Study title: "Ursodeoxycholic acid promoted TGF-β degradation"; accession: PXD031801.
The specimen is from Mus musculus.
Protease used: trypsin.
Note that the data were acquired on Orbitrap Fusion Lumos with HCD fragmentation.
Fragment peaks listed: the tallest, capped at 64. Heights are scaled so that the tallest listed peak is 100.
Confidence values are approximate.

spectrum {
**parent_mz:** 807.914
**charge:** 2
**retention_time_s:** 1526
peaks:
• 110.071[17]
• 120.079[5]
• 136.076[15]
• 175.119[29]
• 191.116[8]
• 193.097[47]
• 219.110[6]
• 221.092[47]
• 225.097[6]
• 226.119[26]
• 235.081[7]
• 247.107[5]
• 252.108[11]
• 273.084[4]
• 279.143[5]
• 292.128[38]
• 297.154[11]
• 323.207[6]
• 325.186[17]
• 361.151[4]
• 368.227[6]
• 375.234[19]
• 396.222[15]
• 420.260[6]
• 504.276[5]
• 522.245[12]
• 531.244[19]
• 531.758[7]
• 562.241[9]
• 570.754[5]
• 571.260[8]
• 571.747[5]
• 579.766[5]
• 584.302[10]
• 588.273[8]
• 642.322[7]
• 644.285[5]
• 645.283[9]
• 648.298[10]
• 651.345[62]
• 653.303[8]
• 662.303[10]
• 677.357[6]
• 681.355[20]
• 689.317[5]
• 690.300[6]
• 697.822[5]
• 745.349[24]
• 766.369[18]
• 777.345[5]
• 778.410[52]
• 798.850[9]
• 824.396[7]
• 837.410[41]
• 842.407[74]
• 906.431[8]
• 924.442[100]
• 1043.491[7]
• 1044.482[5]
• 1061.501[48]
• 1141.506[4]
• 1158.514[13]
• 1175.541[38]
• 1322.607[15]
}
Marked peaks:
648.298,y5
745.349,y6 +P
842.407,y7 +P
297.154,b3 +APQ
396.222,b4 +V
824.396,y7-H2O
279.143,b3-H2O
642.322,b6-H2O
368.227,a4
136.076,Imm-Y
Match: APQVYTIPPP[+15.9949]KEQM (40%); or APQVYTIPPPKEQM[+15.9949] (10%)
Observed mass: 1613.813 Da